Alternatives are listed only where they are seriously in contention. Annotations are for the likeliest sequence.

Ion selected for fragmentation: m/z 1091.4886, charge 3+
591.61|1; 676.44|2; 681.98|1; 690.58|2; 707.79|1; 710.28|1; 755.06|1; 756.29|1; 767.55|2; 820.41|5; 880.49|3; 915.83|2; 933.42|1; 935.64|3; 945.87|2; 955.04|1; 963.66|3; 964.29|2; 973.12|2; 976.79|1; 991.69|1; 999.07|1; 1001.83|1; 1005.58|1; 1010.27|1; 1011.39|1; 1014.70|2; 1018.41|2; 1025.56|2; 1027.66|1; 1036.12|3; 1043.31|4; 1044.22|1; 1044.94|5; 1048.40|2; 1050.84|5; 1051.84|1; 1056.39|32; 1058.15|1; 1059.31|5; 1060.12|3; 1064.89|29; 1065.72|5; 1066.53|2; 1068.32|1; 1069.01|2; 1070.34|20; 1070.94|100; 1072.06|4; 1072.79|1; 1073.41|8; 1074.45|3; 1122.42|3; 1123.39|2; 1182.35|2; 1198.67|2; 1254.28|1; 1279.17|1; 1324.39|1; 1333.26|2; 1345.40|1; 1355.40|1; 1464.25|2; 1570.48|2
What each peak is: 880.49: b15^2, 1048.40: y13-NH3, 1122.42: y14, 1123.39: y14 iso1, 1570.48: y19
Assignment: (tmtpro)-SGNFGGSRNM(ox)GGPYGGGNYGPGGSGGSGGYGGR, very likely
Chemical formula: C129[13C]7H199N43[15N]2O48S | Share of listed intensity explained: 4% | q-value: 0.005 | Source protein: Heterogeneous nuclear ribonucleoproteins A2/B1 (HNRNPA2B1, P22626) | Protein's organism: Homo sapiens | Order not fixed by the main ion series: S1-Y14, G16-Y19, G20-R33

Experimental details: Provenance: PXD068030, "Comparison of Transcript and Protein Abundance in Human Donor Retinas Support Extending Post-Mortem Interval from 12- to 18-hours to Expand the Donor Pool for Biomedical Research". The sample was obtained from Homo sapiens. The sample: material: retina (macular punch inferior to fovea); mixed in multiplex: post-mortem interval 12 h and 18 h, 7 donors; fraction: high pH fraction 23% acetonitrile. Digestion protease: trypsin. The mass spectrometer used was Orbitrap Eclipse, with CID as the fragmentation method. Low-resolution MS/MS; allow 0.5 m/z on fragment masses.